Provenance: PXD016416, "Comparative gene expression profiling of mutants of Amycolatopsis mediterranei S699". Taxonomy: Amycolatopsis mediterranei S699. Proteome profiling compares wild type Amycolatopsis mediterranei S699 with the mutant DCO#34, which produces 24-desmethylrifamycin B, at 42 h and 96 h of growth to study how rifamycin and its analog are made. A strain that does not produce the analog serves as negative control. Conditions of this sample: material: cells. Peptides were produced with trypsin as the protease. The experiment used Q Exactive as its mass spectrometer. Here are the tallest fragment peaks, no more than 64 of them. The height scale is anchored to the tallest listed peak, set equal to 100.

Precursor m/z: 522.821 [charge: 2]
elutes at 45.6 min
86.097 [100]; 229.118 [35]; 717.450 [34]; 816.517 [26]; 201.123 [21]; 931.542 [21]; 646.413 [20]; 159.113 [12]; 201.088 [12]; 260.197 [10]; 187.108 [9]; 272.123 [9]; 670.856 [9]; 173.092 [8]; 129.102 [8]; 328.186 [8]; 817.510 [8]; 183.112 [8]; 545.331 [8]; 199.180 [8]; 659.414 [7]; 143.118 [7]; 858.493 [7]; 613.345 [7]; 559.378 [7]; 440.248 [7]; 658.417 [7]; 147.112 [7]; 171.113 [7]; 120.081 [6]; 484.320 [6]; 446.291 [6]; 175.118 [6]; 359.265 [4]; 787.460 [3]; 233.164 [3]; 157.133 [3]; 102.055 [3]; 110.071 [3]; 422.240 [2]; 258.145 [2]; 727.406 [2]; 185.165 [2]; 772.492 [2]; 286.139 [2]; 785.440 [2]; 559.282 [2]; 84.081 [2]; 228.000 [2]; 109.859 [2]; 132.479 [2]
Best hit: IDVASLSVLK, firm, 99%
PTMs: none
Calculated mass: 1043.6227 Da
Share of listed intensity explained: 70%
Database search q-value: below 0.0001
Protein's organism: Amycolatopsis mediterranei
Observed mass: 1043.627 Da
Order not shown by the fragments: none
Labelled peaks: 147.11 (y1), 260.20 (y2), 359.27 (y3), 446.29 (y4), 559.38 (y5), 646.41 (y6), 717.45 (y7), 816.52 (y8), 931.54 (y9), 229.12 (b2), 328.19 (b3), 785.44 (b8), 129.10 (y1-H2O), 201.12 (a2), 143.12 (internal VA-CO), 159.11 (internal SV-CO), 171.11 (internal VA), 187.11 (internal SV), 258.15 (internal VAS), 286.14 (internal DVA), 84.08 (imm(K-NH3)), 86.10 (imm(L/I))